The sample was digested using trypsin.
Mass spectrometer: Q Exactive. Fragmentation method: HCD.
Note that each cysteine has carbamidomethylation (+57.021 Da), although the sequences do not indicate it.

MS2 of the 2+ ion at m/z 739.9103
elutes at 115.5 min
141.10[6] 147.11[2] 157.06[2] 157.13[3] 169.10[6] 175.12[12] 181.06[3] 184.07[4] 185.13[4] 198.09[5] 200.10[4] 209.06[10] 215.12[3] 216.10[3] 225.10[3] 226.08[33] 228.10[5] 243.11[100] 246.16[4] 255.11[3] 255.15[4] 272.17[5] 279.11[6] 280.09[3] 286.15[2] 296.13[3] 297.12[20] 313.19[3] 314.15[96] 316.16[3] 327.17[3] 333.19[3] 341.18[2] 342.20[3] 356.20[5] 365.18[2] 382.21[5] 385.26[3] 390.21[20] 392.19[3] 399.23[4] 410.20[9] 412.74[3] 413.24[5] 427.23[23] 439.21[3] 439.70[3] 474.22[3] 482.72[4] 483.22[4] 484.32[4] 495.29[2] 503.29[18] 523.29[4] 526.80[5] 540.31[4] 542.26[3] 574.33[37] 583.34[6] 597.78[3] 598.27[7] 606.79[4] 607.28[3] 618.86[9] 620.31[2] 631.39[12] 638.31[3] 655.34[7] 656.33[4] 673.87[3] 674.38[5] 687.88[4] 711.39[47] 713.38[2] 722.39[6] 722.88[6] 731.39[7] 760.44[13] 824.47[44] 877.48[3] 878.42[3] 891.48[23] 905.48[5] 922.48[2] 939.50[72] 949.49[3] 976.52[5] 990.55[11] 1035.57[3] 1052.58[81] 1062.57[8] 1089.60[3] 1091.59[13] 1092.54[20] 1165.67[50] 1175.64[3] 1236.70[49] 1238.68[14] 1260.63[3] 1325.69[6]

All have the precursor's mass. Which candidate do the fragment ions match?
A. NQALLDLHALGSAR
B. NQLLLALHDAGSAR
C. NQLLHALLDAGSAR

Answer: A (NQALLDLHALGSAR).

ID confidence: 0.99
Assignments:
157.13	AL-CO internal
175.12	y1
185.13	AL internal
198.09	GSA-H2O internal
200.10	QA internal
215.12	a2
216.10	GSA internal
225.10	b2-H2O
226.08	b2-NH3
243.11	b2
246.16	y2
286.15	a3
296.13	b3-H2O
297.12	b3-NH3
313.19	QAL internal
314.15	b3
316.16	y3-NH3
333.19	y3
342.20	LLD internal
356.20	y7(2+)
390.21	y4
399.23	a4
410.20	b4-NH3
412.74	y8(2+)
413.24	ALLD internal
427.23	b4
503.29	y5
523.29	b5-NH3
526.80	y10(2+)
540.31	b5
574.33	y6
583.34	y11(2+)
618.86	y12(2+)
638.31	b6-NH3
655.34	b6
673.87	y13-H2O(2+)
674.38	y13-NH3(2+)
711.39	y7
731.39	p-NH3(2+)
824.47	y8
877.48	a8
905.48	b8
922.48	y9-NH3
939.50	y9
976.52	b9
1052.58	y10
1089.60	b10
1165.67	y11
1236.70	y12